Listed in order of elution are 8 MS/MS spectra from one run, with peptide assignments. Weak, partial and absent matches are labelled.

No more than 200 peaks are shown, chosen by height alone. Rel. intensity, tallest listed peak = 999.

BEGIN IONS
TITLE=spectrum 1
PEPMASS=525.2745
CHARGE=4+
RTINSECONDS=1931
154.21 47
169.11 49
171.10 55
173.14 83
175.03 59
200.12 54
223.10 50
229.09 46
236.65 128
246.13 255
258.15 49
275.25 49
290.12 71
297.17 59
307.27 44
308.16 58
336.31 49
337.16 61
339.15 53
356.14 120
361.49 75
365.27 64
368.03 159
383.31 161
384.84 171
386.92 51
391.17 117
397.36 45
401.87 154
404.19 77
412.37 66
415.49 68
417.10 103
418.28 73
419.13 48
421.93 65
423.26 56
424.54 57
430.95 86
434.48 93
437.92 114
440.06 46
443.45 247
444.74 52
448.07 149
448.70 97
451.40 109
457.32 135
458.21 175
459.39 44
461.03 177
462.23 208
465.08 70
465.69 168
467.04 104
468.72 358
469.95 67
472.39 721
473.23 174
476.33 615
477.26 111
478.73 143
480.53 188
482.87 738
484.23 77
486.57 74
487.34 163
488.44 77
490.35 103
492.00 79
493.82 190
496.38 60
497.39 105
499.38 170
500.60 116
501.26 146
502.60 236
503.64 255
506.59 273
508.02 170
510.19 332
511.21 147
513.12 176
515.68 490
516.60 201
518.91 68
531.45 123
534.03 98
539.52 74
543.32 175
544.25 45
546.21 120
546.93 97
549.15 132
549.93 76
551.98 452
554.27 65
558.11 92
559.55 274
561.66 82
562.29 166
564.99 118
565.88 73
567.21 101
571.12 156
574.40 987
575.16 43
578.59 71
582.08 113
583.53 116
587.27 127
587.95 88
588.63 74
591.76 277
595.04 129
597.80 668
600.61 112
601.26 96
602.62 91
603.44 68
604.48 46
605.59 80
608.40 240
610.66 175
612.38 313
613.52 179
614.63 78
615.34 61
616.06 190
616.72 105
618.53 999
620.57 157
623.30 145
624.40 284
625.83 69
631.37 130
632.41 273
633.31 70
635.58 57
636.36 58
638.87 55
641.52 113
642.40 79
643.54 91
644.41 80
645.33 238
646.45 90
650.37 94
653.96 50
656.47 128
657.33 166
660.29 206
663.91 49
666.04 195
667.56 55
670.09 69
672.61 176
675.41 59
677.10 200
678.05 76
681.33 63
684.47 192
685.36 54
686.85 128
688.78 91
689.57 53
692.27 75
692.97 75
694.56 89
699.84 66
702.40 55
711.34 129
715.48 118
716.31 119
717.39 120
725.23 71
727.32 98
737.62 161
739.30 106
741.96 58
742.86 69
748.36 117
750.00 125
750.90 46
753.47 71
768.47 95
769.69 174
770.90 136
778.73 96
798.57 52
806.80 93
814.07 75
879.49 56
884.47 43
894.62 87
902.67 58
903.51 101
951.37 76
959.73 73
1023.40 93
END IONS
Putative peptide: GLHHSAGPH[Carbamidomethyl]PPGKGPAAPEAR (prob. 0.25) / GLHH[Carbamidomethyl]SAGPHPPGKGPAAPEAR (prob. 0.15) / GLH[Carbamidomethyl]HSAGPHPPGKGPAAPEAR (prob. 0.15) / [Carbamidomethyl]-GLHHSAGPHPPGKGPAAPEAR (prob. 0.15)
The peaks do not settle the modification site.
Annotated peaks for the first candidate: 618.53: b19³⁺, 574.40: y12²⁺, 472.39: y4, 597.80: y18³⁺, 476.33: b9²⁺, 515.68: b10-H2O²⁺, 551.98: y17³⁺, 246.13: y2, 660.29: b7, 666.04: b13²⁺, 543.32: y5, 473.23: y4+i, 711.34: y7, 748.36: y15²⁺, 768.47: y8, 694.56: b14²⁺, 951.37: b9, 175.03: y1, 308.16: b3, 171.10: b2, 544.25: y5+i

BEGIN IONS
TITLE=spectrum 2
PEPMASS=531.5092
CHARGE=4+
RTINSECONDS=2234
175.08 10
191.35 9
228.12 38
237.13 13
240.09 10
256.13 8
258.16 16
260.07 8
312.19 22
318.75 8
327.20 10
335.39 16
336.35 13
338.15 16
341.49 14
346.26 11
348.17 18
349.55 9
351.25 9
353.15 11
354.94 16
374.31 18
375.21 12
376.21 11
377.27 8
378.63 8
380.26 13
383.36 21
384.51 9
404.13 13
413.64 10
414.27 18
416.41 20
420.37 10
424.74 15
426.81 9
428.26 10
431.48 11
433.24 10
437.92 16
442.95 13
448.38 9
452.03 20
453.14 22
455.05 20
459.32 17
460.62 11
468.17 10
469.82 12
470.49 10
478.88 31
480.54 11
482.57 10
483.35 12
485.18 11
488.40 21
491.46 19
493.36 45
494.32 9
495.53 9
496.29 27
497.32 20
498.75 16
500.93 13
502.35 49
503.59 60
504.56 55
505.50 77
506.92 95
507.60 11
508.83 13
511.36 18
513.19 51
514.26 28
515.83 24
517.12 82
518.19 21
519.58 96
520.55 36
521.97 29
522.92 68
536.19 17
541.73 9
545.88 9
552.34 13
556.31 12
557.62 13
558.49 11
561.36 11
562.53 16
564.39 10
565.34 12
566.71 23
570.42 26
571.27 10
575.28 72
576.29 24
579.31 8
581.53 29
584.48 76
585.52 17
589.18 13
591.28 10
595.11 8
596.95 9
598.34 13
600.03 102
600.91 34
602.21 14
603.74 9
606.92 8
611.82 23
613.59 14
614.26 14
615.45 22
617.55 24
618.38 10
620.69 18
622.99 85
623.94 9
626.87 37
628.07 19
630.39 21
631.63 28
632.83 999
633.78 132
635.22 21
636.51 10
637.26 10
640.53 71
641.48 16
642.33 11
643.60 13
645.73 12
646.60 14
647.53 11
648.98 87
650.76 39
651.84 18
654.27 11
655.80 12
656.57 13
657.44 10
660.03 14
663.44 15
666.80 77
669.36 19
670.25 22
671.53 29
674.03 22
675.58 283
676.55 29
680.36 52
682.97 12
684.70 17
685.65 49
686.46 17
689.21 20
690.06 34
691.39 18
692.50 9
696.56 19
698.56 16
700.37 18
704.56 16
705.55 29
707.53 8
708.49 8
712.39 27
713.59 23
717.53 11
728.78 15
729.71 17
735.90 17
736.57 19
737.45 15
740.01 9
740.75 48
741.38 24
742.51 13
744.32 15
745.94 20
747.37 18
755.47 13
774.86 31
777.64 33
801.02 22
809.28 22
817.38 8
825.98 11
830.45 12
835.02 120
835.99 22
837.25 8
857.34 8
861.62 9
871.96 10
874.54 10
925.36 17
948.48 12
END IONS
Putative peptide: no confident match

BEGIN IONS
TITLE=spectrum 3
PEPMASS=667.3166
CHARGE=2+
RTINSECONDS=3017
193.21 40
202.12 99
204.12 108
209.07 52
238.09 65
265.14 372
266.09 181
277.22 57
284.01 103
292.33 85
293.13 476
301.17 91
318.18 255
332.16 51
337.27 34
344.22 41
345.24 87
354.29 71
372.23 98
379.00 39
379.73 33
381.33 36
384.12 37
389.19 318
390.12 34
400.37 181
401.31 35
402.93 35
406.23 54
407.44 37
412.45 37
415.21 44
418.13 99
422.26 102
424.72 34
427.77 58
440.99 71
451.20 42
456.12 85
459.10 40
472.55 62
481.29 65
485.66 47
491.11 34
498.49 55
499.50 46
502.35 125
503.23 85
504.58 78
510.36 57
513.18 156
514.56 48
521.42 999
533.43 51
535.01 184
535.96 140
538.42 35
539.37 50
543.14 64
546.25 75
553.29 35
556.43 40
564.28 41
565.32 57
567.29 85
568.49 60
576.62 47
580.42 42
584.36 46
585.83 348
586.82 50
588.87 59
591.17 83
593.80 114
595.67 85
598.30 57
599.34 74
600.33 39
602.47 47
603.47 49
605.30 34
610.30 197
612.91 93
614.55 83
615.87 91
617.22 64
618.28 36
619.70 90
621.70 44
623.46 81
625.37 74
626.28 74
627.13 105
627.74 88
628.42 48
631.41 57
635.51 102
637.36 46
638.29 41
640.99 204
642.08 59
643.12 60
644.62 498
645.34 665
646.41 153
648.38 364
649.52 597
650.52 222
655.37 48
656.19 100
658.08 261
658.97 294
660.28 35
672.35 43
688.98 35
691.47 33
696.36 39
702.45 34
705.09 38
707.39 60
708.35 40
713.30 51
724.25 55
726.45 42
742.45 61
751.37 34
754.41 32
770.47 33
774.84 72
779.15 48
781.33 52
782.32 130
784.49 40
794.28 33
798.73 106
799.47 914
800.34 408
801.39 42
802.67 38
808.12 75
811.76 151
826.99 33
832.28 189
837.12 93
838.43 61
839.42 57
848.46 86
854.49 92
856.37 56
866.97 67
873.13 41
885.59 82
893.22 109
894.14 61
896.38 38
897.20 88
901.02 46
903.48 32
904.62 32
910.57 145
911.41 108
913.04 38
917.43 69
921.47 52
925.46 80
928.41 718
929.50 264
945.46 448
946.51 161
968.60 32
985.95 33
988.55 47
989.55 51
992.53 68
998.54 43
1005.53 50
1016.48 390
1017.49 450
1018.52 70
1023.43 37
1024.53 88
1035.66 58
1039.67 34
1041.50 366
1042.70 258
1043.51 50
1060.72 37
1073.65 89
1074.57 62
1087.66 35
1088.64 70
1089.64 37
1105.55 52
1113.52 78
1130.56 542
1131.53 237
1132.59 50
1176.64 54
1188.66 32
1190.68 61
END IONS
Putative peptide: unassigned

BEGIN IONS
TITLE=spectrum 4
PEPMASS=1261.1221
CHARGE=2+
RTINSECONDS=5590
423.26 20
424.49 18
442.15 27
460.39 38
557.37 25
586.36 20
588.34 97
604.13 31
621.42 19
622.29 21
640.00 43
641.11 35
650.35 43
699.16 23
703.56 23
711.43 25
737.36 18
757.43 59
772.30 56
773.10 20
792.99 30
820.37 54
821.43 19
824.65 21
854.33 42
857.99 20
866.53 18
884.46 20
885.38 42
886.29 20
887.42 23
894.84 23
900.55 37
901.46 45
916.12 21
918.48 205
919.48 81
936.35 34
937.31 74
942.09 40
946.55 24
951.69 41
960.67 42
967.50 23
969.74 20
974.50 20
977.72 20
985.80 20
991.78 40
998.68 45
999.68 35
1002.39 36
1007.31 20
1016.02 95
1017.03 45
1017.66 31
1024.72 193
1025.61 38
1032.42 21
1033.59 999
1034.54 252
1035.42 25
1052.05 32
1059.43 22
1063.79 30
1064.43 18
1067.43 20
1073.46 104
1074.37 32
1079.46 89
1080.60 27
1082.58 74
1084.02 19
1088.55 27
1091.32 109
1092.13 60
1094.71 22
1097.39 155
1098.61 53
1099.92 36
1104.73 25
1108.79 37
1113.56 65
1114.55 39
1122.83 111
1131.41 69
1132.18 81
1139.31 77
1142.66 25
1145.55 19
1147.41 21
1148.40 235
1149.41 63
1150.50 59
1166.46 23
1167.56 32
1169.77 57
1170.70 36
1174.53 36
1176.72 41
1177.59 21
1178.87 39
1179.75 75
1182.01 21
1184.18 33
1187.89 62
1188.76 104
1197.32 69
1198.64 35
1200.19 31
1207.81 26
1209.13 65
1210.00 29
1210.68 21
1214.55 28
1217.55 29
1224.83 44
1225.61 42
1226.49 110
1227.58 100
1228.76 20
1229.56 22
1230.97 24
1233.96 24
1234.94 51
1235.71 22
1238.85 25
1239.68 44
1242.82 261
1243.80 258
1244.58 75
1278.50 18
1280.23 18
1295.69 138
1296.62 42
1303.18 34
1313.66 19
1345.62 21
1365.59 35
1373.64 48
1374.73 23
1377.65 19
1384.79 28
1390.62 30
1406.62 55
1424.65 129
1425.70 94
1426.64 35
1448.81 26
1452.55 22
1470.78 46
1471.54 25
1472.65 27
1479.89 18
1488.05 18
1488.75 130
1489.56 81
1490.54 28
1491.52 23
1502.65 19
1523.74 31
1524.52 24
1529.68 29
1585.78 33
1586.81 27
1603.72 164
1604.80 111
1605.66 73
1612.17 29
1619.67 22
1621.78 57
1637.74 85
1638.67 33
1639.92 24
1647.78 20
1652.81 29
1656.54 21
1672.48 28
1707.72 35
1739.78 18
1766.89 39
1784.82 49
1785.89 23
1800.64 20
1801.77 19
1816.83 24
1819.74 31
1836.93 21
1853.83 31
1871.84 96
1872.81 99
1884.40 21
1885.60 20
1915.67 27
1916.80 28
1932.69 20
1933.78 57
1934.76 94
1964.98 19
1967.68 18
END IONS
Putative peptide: IINN[Deamidated]GHSFNVEFDDSQDKTVLK (prob. 0.95)
Protein's organism: Canis lupus
Annotated peaks: 1033.59: y9, 1034.54: y9+i, 1148.40: y10, 918.48: y8, 1024.72: y18-H2O²⁺, 1603.72: b14, 1097.39: b10, 1295.69: y11, 1488.75: b13, 1424.65: y12, 1604.80: b14+i, 1226.49: b11, 1091.32: y19²⁺, 1227.58: b11+i, 1872.81: y16+i, 588.34: y5, 1871.84: y16, 1425.70: y12+i, 1079.46: b10-H2O, 1637.74: y14, 1489.56: b13+i, 919.48: y8+i, 1149.41: y10+i, 1933.78: b17, 1406.62: y12-H2O, 1784.82: y15, 1373.64: b12, 650.35: b6, 1296.62: y11+i, 1766.89: y15-H2O, 460.39: y4, 1638.67: y14+i, 1853.83: y16-H2O, 1523.74: y13, 1915.67: b17-H2O, 1374.73: b12+i, 1785.89: y15+i, 622.29: a6, 884.46: b8

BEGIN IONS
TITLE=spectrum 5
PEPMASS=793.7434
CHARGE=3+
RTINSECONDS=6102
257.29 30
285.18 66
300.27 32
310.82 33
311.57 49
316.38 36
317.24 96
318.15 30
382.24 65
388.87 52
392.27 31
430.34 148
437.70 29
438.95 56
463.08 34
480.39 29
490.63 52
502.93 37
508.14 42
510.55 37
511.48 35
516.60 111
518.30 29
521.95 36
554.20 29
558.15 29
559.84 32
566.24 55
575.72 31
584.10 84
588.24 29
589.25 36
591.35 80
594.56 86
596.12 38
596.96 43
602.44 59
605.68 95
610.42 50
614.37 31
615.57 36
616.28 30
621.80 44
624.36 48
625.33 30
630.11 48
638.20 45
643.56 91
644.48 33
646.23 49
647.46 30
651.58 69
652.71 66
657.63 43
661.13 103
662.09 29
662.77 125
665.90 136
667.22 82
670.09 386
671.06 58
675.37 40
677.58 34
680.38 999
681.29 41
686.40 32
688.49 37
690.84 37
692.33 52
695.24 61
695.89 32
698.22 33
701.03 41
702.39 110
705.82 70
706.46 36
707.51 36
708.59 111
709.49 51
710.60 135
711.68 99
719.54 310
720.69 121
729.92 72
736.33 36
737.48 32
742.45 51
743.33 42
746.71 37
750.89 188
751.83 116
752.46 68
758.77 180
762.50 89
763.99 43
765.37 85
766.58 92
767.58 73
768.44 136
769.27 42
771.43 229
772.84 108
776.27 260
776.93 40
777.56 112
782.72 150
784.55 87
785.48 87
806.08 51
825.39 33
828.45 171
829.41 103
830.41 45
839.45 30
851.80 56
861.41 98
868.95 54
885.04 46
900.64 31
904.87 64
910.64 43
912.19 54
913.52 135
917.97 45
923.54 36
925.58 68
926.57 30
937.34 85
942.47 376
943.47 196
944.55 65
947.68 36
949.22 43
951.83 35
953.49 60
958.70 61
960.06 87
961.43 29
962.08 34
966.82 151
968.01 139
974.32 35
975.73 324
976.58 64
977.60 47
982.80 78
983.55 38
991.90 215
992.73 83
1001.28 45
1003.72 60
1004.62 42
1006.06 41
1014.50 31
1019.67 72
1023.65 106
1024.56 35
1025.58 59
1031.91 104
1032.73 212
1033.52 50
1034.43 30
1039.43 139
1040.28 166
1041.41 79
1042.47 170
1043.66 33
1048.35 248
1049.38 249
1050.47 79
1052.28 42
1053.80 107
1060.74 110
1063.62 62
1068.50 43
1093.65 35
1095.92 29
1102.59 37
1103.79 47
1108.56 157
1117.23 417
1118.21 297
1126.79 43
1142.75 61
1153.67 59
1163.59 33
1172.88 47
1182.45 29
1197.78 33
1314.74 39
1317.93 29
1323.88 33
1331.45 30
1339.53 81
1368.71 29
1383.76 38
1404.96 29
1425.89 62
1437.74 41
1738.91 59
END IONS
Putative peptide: no peptide assigned

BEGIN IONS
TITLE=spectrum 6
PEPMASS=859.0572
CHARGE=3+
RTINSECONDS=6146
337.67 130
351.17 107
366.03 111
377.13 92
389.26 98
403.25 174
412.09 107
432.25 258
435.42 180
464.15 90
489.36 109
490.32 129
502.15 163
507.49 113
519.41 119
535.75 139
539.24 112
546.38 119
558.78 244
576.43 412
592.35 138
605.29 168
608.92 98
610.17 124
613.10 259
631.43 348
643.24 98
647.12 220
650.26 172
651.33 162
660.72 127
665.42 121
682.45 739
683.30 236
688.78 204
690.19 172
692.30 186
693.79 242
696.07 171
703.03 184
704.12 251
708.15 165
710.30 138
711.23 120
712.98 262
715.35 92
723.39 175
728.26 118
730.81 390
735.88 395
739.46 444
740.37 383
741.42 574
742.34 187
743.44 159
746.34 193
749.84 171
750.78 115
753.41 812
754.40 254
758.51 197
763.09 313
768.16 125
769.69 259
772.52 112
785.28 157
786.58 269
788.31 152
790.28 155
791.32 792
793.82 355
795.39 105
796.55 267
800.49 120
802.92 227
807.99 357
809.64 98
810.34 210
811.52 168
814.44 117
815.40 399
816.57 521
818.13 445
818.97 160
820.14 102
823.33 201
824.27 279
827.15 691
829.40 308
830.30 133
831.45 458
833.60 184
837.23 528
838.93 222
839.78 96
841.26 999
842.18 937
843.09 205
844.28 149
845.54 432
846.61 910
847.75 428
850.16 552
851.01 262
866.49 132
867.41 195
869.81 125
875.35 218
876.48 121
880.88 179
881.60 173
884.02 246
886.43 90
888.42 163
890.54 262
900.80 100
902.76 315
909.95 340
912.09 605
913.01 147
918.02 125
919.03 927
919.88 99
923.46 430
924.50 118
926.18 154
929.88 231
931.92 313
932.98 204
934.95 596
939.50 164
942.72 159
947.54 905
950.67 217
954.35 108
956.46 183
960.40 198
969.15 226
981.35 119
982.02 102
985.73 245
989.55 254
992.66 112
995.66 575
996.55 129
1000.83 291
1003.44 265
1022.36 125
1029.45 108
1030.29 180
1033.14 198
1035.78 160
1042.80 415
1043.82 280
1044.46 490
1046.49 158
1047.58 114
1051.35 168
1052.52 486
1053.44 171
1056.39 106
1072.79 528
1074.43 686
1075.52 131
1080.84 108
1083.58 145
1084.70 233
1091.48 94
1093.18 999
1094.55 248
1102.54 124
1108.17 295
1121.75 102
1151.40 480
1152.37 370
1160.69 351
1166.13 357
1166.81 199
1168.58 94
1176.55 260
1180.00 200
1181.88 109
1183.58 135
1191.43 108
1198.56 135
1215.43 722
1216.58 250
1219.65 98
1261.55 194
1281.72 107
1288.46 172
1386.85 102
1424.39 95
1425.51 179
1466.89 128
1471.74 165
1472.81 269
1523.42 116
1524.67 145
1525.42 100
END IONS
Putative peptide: none found

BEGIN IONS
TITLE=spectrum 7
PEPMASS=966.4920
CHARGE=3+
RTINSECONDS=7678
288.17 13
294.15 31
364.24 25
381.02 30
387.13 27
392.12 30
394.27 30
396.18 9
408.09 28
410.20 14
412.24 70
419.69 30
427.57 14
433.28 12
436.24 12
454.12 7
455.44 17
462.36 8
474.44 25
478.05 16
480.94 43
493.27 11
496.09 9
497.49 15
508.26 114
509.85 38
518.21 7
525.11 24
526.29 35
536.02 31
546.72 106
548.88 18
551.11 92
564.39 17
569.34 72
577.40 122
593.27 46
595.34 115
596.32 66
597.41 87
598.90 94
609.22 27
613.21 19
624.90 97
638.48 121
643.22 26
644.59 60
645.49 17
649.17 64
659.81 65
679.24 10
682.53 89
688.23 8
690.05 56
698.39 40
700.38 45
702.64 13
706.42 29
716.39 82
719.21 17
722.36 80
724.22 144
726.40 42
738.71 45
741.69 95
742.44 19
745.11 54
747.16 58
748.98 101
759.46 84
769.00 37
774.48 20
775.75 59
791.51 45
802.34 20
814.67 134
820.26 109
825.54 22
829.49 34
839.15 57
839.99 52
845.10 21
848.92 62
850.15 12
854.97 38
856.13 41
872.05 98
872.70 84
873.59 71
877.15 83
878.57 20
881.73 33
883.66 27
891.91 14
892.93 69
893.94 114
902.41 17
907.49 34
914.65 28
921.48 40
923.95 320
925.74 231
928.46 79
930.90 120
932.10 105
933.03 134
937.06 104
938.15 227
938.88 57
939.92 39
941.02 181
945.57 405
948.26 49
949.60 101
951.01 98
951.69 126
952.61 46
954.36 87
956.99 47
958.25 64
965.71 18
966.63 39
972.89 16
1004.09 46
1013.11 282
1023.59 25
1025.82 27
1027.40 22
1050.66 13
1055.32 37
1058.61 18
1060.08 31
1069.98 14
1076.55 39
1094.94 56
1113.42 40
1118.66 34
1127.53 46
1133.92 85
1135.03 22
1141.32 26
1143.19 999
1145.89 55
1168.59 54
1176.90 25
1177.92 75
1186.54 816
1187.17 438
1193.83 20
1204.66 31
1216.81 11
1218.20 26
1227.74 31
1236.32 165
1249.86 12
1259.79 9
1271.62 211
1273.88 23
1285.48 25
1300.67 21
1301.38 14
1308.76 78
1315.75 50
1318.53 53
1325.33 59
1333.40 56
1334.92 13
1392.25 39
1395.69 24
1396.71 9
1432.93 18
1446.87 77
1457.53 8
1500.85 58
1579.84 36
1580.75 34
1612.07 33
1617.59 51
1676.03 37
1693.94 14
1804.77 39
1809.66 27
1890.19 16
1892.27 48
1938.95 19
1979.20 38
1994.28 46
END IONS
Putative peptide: GGPGSAVSPYPSFNPSSDVAALH[Carbamidomethyl]NAITVK (prob. 0.65)
Annotated peaks: 1143.19: y21²⁺, 1186.54: y22²⁺ or b13-H2O, 1013.11: y19²⁺, 938.15: b20²⁺, 1271.62: y24²⁺, 1236.32: y23²⁺, 595.34: b8-H2O, 508.26: b7-H2O, 741.69: y14²⁺, 597.41: y11²⁺, 877.15: y25³⁺, 1308.76: y12, 1318.53: b14, 1392.25: y27²⁺, 1579.84: y15, 526.29: b7, 1580.75: y15+i, 1204.66: b13, 1023.59: y9, 1395.69: y13, 1193.83: y11, 1396.71: y13+i

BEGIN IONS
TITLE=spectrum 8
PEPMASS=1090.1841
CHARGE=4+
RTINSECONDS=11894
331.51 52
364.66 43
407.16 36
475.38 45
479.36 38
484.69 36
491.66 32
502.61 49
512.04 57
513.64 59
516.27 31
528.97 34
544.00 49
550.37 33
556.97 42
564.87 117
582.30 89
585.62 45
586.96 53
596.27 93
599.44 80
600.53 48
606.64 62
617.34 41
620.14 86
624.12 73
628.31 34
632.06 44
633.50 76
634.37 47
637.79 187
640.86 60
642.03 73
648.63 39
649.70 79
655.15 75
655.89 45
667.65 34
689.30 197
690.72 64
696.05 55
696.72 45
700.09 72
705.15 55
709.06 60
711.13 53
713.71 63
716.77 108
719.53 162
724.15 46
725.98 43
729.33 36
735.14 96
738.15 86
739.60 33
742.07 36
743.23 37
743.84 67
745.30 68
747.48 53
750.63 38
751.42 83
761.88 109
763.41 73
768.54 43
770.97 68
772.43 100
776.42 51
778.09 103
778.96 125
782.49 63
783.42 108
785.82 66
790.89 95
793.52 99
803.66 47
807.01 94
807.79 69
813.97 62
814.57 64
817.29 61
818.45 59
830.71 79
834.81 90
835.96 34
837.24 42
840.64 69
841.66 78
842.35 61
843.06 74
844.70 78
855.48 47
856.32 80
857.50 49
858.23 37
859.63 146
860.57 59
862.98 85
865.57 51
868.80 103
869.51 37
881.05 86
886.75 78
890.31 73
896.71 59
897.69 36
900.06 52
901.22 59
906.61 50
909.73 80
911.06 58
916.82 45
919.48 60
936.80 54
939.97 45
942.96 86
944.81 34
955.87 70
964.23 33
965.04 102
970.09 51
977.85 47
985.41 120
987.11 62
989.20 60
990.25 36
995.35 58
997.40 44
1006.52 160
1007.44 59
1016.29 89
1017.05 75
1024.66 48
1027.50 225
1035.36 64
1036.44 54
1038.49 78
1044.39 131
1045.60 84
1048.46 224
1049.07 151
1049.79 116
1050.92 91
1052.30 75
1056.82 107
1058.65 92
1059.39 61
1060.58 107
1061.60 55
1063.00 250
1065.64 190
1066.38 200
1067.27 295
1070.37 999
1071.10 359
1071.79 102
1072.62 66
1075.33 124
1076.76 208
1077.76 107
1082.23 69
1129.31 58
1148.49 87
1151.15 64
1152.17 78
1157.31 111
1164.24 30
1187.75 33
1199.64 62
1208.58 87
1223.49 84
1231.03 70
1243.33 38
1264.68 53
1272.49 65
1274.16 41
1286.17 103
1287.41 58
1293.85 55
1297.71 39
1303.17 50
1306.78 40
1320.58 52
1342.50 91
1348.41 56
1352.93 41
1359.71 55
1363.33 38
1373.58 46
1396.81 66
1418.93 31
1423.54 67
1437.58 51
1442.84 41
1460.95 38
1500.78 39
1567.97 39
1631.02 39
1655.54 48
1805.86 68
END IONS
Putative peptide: GN[Deamidated]C[Carbamidomethyl]FC[Carbamidomethyl]YGHASEC[Carbamidomethyl]APVEGFSEEVEGM[Oxidation]VHGHC[Carbamidomethyl]MC[Carbamidomethyl]RHNTK (prob. 0.35) / GNC[Carbamidomethyl]FC[Carbamidomethyl]YGHASEC[Carbamidomethyl]APVEGFSEEVEGM[Oxidation]VHGHC[Carbamidomethyl]MC[Carbamidomethyl]RHN[Deamidated]TK (prob. 0.10)
Annotated peaks for the first candidate: 1066.38: b19²⁺, 719.53: y11²⁺, 1049.79: y17²⁺, 1157.31: y19²⁺, 807.01: b14²⁺, 1148.49: y19-H2O²⁺, 856.32: b15²⁺, 1437.58: y11, 997.40: b8

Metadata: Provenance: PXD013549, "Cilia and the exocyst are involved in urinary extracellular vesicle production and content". The sample is from Canis lupus familiaris. The enzyme used for digestion was trypsin. The data come from LTQ Orbitrap Elite. MS2 resolution: low (0.5 m/z tolerance).